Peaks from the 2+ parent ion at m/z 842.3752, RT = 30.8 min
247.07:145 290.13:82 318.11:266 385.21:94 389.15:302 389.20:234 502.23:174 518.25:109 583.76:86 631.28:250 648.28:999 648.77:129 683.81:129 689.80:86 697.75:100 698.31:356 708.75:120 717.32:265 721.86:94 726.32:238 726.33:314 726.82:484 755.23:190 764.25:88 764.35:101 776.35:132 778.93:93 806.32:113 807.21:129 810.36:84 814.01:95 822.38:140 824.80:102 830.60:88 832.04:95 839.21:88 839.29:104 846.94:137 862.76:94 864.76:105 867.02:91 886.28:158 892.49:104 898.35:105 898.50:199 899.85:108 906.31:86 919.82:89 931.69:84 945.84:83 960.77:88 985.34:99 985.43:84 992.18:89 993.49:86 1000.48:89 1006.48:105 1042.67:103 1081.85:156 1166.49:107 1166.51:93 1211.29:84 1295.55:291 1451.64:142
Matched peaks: 290.13 y3; 389.20 y4; 518.25 y5; 810.36 y7; 683.81 y12++; 247.07 b2; 318.11 b3; 389.15 b4; 502.23 b5; 631.28 b6; 1166.49 b10; 583.76 b10++; 1295.55 b11; 648.28 b11++; 1451.64 b13; 726.32 b13++; 776.35 y14-NH3++; 717.32 b13-H2O++; 385.21 AALE internal
Top candidate: DMAALEKDYEEVGVD (confident, 99%)
Modified residues: none; Precursor error: +0.8 ppm; Share of listed intensity explained: 42%; Bonds covered: 10 of 14; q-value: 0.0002

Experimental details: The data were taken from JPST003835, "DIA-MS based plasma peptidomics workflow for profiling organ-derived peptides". Biological source: Mus musculus. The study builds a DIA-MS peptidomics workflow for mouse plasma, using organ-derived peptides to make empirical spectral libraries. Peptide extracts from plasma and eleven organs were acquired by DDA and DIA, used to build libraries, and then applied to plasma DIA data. Sample conditions: material: cerebellum; extract: endogenous peptide extract. There was no protease digestion in this experiment. MS/MS acquired on timsTOF HT.